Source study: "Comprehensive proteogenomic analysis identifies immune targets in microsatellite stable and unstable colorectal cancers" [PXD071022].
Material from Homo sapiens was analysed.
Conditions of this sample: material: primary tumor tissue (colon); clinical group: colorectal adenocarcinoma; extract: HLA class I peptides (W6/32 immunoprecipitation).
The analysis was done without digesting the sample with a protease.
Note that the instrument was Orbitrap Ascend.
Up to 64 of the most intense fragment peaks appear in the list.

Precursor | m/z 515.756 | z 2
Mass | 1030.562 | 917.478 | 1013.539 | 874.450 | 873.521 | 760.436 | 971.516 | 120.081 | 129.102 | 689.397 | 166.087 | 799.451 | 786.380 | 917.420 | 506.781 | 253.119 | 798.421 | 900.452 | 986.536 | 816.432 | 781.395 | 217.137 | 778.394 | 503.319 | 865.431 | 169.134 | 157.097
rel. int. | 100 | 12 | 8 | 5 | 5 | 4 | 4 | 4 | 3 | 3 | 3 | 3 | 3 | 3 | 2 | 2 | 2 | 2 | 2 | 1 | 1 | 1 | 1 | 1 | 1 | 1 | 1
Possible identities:
* IMKGNFSSF (fairly high, 90%)
Mods: none | Elemental formula: C47H71N11O13S | Share of listed intensity explained: 10% | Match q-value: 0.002 | From protein: Glutamine--fructose-6-phosphate aminotransferase [isomerizing] 1 (GFPT1, Q06210) | Protein positions: 334-342 | Taxon: Homo sapiens | Neutral mass: 1029.497 Da
Identified fragments:
- 120.081: Imm-F
- 166.087: y1
- 786.380: y7
- 917.420: y8
- 253.119: y2
- 217.137: a2
- 778.394: b7
- 865.431: b8
Probable second peptide in the scan: GVLAWVKEK [z=2] - b2 157.097, y4 503.319, y5 689.397, y6 760.436, y7 873.521